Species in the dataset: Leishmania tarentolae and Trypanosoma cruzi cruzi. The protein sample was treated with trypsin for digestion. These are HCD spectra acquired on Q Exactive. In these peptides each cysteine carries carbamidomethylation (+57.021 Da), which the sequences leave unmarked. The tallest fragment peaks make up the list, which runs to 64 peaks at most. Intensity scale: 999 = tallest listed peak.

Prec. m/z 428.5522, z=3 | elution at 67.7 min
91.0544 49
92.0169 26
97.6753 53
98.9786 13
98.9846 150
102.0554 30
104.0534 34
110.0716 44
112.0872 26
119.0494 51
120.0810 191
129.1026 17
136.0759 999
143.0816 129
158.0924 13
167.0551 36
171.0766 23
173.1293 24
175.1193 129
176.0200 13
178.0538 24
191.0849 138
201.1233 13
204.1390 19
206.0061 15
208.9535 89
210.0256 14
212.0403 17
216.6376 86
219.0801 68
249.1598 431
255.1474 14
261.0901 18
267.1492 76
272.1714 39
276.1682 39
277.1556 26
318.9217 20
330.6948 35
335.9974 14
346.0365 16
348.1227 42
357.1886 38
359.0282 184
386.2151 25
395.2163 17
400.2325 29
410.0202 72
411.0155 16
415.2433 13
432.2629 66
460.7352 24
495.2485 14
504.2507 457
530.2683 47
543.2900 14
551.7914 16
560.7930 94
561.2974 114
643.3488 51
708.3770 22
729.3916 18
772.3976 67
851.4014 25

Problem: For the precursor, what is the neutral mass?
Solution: In daltons, 1282.635, from (m/z − 1.00728) × 3.

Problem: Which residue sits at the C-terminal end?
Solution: Arginine [R].

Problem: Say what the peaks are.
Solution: 175.1193 = y1 | 276.1682 = y2 | 432.2629 = y3 | 216.6376 = y3²⁺ | 330.6948 = y5²⁺ | 395.2163 = y6²⁺ | 460.7352 = y7²⁺ | 504.2507 = y8²⁺ | 560.7930 = y9²⁺ | 277.1556 = b2 | 158.0924 = y1-NH3 | 415.2433 = y3-NH3 | 530.2683 = y4-NH3 | 643.3488 = y5-NH3 | 772.3976 = y6-NH3 | 495.2485 = y8-H2O²⁺ | 551.7914 = y9-H2O²⁺ | 249.1598 = a2 | 173.1293 = int IS-CO | 191.0849 = int SM-CO | 201.1233 = int IS | 219.0801 = int SM | 261.0901 = int ME | 348.1227 = int SME | 102.0554 = imm. E | 104.0534 = imm. M | 112.0872 = imm. R-NH3 | 136.0759 = imm. Y | 561.2974 = y9²⁺+i

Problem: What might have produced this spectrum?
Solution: YISMEIDRTR (prob. 0.99)

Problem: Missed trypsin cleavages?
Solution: 1 in total, after R8.

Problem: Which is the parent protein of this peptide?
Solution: Fungal lipase-type domain-containing protein (LtaPh_3521900, A0A640KYU5, Leishmania tarentolae), residues 90 to 99.